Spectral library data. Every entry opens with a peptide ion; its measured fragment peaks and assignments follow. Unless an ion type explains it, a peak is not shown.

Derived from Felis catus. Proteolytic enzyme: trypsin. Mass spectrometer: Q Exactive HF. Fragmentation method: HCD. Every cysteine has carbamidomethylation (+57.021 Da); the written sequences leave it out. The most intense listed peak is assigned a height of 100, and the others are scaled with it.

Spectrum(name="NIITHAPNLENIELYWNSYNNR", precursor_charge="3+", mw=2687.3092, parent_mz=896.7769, peakList={1229.5522: (17, "y9"), 1217.6299: (26, "b11"), 1116.4738: (64, "y8"), 953.4204: (86, "y7"), 767.3398: (75, "y6"), 653.2928: (26, "y5"), 650.3617: (97, "b6"), 633.3258: (15, "b6-NH3"), 552.2928: (11, "b10++"), 357.1753: (19, "int. NLE"), 289.1603: (16, "y2"), 243.1336: (16, "int. LE"), 239.1126: (14, "int. TH"), 228.1332: (57, "b2"), 215.1378: (19, "int. IT"), 212.1039: (14, "int. PN"), 200.1395: (100, "a2"), 175.1181: (72, "y1"), 159.0912: (26, "Imm-W"), 136.0756: (64, "Imm-Y")})
Probability correct: 99%

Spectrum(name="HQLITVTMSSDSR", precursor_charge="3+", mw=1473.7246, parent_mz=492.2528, peakList={783.3325: (20, "y7"), 682.2697: (19, "y6"), 551.2405: (18, "y5"), 539.7527: (19, "y10-H2O++"), 379.2096: (22, "b3"), 262.1494: (100, "y2"), 175.1184: (18, "y1"), 110.0709: (34, "Imm-H"), 86.0961: (27, "Imm-L/I"), 74.0606: (26, "Imm-T"), 72.0812: (63, "Imm-V")})
Probability correct: 99%

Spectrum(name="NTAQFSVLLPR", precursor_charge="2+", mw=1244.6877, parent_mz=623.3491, peakList={1030.5936: (26, "y9"), 959.5571: (33, "y8"), 831.5081: (60, "y7"), 684.4406: (35, "y6"), 597.4060: (8, "y5"), 498.3381: (21, "y4"), 385.2532: (23, "y3"), 287.1336: (9, "b3"), 272.1711: (36, "y2"), 269.1234: (12, "b3-H2O"), 255.1452: (18, "y2-NH3"), 216.0972: (53, "b2"), 200.1020: (8, "int. AQ"), 199.0717: (9, "b2-NH3"), 198.0863: (11, "b2-H2O"), 188.1028: (11, "a2"), 187.1070: (7, "int. SV"), 175.1183: (28, "y1"), 173.0916: (5, "int. TA"), 159.1124: (6, "int. SV-CO"), 158.0914: (6, "y1-NH3"), 120.0808: (38, "Imm-F"), 112.0865: (5, "Imm-R-NH3"), 101.0712: (20, "Imm-Q"), 86.0968: (100, "Imm-L/I")})
Probability correct: 99%